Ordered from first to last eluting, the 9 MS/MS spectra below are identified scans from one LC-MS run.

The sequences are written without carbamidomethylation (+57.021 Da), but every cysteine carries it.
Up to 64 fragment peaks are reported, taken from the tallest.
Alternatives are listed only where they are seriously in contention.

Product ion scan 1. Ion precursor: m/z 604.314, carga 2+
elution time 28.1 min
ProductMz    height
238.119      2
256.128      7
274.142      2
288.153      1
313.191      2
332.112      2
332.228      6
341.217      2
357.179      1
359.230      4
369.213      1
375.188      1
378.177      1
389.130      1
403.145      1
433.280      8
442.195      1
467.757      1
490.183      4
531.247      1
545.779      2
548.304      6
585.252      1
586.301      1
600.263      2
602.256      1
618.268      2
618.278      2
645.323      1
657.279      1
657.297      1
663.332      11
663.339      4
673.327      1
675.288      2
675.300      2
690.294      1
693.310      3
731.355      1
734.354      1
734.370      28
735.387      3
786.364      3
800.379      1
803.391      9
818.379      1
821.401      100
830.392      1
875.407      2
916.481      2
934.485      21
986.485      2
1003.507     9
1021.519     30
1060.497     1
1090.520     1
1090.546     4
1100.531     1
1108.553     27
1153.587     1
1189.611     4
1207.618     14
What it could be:
- VSSIRSVGSCR - fairly high, 85%
Matched peaks: 256.128 -> b3-H2O, 274.142 -> b3, 369.213 -> b4-H2O, 467.757 -> y8++, 545.779 -> y10-H2O++, 803.391 -> y7-H2O, 821.401 -> y7, 916.481 -> y8-H2O, 934.485 -> y8, 1003.507 -> y9-H2O, 1021.519 -> y9, 1090.546 -> y10-H2O, 1108.553 -> y10, 1207.618 -> p

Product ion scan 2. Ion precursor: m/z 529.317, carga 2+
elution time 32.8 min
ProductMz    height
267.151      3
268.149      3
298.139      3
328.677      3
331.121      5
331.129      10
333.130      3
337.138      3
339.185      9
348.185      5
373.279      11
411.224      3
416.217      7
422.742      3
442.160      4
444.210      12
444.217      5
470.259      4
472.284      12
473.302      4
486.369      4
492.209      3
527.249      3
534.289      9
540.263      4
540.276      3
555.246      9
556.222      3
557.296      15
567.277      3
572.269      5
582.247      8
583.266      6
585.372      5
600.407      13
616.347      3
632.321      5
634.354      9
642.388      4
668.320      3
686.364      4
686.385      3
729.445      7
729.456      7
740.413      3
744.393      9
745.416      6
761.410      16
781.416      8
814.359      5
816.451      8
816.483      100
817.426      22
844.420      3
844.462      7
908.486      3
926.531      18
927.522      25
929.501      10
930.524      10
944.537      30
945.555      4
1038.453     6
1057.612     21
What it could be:
- IQSENILLK - high, 99%
Matched peaks: 373.279 -> y3, 444.210 -> SENI internal, 470.259 -> ENIL internal, 486.369 -> y4, 555.246 -> b5-NH3, 572.269 -> b5, 600.407 -> y5, 668.320 -> b6-NH3, 729.445 -> y6, 781.416 -> b7-NH3, 816.483 -> y7, 926.531 -> y8-H2O, 927.522 -> y8-NH3, 944.537 -> y8
Another precursor seems to contribute: FFQVSVNSK (2+), giving 348.185 -> y3, 534.289 -> y5, 761.410 -> y7, 908.486 -> y8

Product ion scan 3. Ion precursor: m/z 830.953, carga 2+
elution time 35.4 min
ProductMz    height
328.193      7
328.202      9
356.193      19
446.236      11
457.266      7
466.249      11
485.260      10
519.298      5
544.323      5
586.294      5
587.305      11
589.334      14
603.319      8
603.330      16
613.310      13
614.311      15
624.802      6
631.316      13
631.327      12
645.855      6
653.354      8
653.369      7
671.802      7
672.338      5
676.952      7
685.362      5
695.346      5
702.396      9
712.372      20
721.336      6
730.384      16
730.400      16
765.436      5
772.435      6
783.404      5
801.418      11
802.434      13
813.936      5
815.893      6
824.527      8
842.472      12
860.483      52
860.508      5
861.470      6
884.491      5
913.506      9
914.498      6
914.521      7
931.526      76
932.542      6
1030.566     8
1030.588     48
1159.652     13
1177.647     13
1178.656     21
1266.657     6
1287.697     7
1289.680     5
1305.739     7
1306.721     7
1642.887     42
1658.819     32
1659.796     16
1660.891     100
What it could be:
- GGAGLQFVAASIANSGLK - fairly high, 90%
Matched peaks: 356.193 -> b5, 446.236 -> GLQF internal, 457.266 -> y10-H2O++, 466.249 -> b6-H2O, 589.334 -> y6, 613.310 -> b7-H2O, 631.316 -> b7, 653.369 -> y13++, 702.396 -> a8, 712.372 -> b8-H2O, 730.384 -> b8, 772.435 -> y8-NH3, 783.404 -> b9-H2O, 801.418 -> b9, 802.434 -> y17++, 842.472 -> y9-H2O, 860.483 -> y9, 913.506 -> y10-H2O, 914.498 -> y10-NH3, 931.526 -> y10, 1030.588 -> y11, 1159.652 -> y12-H2O, 1177.647 -> y12, 1287.697 -> y13-H2O, 1305.739 -> y13, 1660.891 -> p

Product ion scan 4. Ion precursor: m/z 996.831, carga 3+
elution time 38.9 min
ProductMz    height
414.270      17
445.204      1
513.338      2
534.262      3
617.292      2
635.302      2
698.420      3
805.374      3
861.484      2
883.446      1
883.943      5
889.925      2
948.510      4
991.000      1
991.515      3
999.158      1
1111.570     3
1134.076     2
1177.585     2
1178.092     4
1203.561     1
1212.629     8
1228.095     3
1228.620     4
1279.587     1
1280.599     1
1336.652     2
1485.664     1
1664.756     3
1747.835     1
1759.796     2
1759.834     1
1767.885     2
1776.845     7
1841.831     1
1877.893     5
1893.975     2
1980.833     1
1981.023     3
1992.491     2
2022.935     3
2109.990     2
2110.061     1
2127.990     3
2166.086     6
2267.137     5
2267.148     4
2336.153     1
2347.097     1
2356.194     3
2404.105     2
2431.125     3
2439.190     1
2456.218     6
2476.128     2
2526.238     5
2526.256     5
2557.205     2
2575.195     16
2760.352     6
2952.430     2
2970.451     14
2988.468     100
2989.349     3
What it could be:
- VESFATSTGQSKPDNNITYSYNAVPLGK - high, 99%
Matched peaks: 414.270 -> y4, 445.204 -> b4-H2O, 513.338 -> y5, 534.262 -> b5, 617.292 -> b6-H2O, 635.302 -> b6, 698.420 -> y7, 805.374 -> b8-H2O, 861.484 -> y8, 883.446 -> y16++, 948.510 -> y9, 991.000 -> y18++, 1111.570 -> y10, 1134.076 -> y21++, 1177.585 -> y22++, 1178.092 -> y22++ isotope, 1212.629 -> y11, 1228.095 -> y23++, 1279.587 -> b24-NH3++, 1759.796 -> b17-NH3, 1776.845 -> b17, 1877.893 -> b18, 1893.975 -> y17, 1981.023 -> y18, 2022.935 -> b19-H2O, 2109.990 -> b20-H2O, 2127.990 -> b20, 2166.086 -> y20, 2267.137 -> y21, 2336.153 -> y22-H2O, 2476.128 -> b23, 2526.256 -> y24, 2557.205 -> b24-H2O, 2575.195 -> b24, 2760.352 -> y26, 2988.468 -> p

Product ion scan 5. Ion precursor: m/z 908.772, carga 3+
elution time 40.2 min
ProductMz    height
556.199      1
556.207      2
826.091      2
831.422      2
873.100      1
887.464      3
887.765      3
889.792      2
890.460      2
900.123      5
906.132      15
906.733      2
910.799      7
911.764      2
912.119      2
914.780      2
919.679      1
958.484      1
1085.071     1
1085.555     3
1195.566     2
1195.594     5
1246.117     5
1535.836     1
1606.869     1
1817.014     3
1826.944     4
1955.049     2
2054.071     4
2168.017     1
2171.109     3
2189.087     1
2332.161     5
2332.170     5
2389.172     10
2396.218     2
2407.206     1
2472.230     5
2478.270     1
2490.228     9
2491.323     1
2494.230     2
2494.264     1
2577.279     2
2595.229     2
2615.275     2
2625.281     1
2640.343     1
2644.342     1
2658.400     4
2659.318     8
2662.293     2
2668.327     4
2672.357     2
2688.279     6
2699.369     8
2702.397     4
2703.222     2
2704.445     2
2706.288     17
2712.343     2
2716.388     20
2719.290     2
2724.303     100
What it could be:
- M[Oxidation]STGYDGNIYATSNAGNQFLQISKK - fairly high, 90%
Matched peaks: 556.207 -> b5, 1085.071 -> y20++, 1535.836 -> y14, 1606.869 -> y15, 2054.071 -> y19, 2332.161 -> y21, 2389.172 -> y22, 2472.230 -> y23-H2O, 2490.228 -> y23, 2577.279 -> y24, 2724.303 -> p

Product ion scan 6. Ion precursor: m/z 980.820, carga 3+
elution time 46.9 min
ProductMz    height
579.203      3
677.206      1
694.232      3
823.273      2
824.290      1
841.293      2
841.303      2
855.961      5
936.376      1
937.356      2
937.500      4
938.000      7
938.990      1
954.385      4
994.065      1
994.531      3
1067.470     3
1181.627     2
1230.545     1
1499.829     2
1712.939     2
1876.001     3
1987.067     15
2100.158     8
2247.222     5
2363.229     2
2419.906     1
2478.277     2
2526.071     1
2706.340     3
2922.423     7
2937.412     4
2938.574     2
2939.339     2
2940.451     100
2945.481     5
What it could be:
- FSDNDDFIIYPNPTTAHQDIFIKTK - fairly high, 90%
Matched peaks: 579.203 -> b5, 677.206 -> b6-NH3, 694.232 -> b6, 841.303 -> b7, 855.961 -> y15++, 936.376 -> b8-H2O, 937.356 -> b8-NH3, 937.500 -> y16++, 938.000 -> y16++ isotope, 954.385 -> b8, 1067.470 -> b9, 1181.627 -> y20++, 1230.545 -> b10, 1499.829 -> y13, 1987.067 -> y17, 2100.158 -> y18, 2247.222 -> y19, 2706.340 -> y23, 2940.451 -> p

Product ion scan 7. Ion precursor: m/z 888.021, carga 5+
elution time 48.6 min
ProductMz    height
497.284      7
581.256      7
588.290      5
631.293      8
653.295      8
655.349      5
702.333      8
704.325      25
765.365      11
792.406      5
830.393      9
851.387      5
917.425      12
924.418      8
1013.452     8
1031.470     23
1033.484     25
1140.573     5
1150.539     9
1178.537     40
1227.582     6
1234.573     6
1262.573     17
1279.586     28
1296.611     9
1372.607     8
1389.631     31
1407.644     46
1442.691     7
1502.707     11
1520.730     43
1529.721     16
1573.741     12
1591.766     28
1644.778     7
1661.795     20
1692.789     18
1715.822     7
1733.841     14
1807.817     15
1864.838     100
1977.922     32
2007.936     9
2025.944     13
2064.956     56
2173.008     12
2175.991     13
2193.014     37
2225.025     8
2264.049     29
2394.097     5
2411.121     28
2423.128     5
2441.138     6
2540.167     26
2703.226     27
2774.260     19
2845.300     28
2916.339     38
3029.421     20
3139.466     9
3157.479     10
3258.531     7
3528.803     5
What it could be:
- RPNGYNQSNFTQIAAAYEFAQSIGDYSTNSPNHHGTPPQR - high, 99%
Matched peaks: 497.284 -> y4, 581.256 -> b10-NH3++, 588.290 -> b5, 631.293 -> b11-H2O++, 655.349 -> y6, 702.333 -> b6, 704.325 -> b12++, 765.365 -> y14++, 792.406 -> y7, 830.393 -> b7, 917.425 -> b8, 1013.452 -> b9-H2O, 1031.470 -> b9, 1140.573 -> y10, 1150.539 -> a10, 1178.537 -> b10, 1279.586 -> b11, 1389.631 -> b12-H2O, 1407.644 -> b12, 1442.691 -> y13, 1502.707 -> b13-H2O, 1520.730 -> b13, 1529.721 -> y14, 1573.741 -> b14-H2O, 1591.766 -> b14, 1644.778 -> b15-H2O, 1692.789 -> y15, 1715.822 -> b16-H2O, 1733.841 -> b16, 1807.817 -> y16, 1864.838 -> y17, 1977.922 -> y18, 2007.936 -> b18-H2O, 2025.944 -> b18, 2064.956 -> y19, 2173.008 -> b19, 2175.991 -> y20-NH3, 2193.014 -> y20, 2264.049 -> y21, 2394.097 -> y22-NH3, 2411.121 -> y22, 2441.138 -> b22-H2O, 2540.167 -> y23, 2703.226 -> y24, 2774.260 -> y25, 2845.300 -> y26, 2916.339 -> y27, 3029.421 -> y28, 3139.466 -> y29-H2O, 3157.479 -> y29, 3258.531 -> y30

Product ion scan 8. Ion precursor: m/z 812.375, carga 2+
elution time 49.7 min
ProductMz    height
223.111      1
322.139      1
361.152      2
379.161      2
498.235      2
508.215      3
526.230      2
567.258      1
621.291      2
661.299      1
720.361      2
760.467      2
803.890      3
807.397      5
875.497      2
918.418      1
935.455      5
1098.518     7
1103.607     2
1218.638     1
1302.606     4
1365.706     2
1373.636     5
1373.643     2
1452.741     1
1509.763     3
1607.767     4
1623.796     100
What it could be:
- SYAGFYQSVIDDMK - high, 99%
Matched peaks: 223.111 -> a2, 322.139 -> b3, 361.152 -> b4-H2O, 379.161 -> b4, 498.235 -> a5, 508.215 -> y4, 526.230 -> b5, 621.291 -> y5, 720.361 -> y6, 807.397 -> y7, 918.418 -> y8-NH3, 935.455 -> y8, 1098.518 -> y9, 1302.606 -> y11, 1373.643 -> y12
Another precursor seems to contribute: NGSFDIDDRISLGSK (2+), giving 760.467 -> y7, 875.497 -> y8, 1103.607 -> y10, 1218.638 -> y11, 1365.706 -> y12, 1452.741 -> y13, 1509.763 -> y14

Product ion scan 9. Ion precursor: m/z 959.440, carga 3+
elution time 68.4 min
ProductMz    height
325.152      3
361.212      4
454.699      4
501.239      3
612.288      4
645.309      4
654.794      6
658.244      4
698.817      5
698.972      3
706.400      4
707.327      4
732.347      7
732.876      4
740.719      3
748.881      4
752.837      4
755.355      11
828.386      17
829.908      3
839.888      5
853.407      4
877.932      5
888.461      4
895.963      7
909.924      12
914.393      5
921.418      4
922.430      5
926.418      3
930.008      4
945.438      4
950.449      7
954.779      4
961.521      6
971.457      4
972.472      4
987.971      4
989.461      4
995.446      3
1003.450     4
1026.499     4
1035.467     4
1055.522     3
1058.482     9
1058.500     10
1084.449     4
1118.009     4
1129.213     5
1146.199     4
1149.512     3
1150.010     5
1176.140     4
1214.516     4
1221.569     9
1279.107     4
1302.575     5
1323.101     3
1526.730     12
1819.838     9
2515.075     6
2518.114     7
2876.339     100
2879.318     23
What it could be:
- SFKNPNSIM[Oxidation]YSGALEYSYDNAFSVR - fairly high, 90%
Matched peaks: 361.212 -> y3, 698.817 -> b13-NH3++, 707.327 -> b13++, 732.347 -> y12++, 755.355 -> b14-NH3++, 828.386 -> b15++, 839.888 -> y15++, 888.461 -> b8, 909.924 -> b16++, 921.418 -> y16++, 971.457 -> y8, 1058.482 -> y9, 1149.512 -> b20++, 1150.010 -> b20++ isotope, 1221.569 -> y10, 1526.730 -> b14

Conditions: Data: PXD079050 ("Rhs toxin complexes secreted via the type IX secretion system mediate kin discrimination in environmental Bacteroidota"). The sample was sourced from Chryseobacterium nematophagum. Overnight culture supernatants were filtered and proteins precipitated with TCA, then digested with trypsin by FASP. Peptides were run by nanoLC on a C18 Aurora column coupled to a timsTOF HT in DDA-PASEF mode. Experimental condition: material: culture supernatant (secreted proteins); genotype: wild type; time: overnight culture; extract: TCA precipitation. The protease used was trypsin. Instrument for these spectra: timsTOF HT.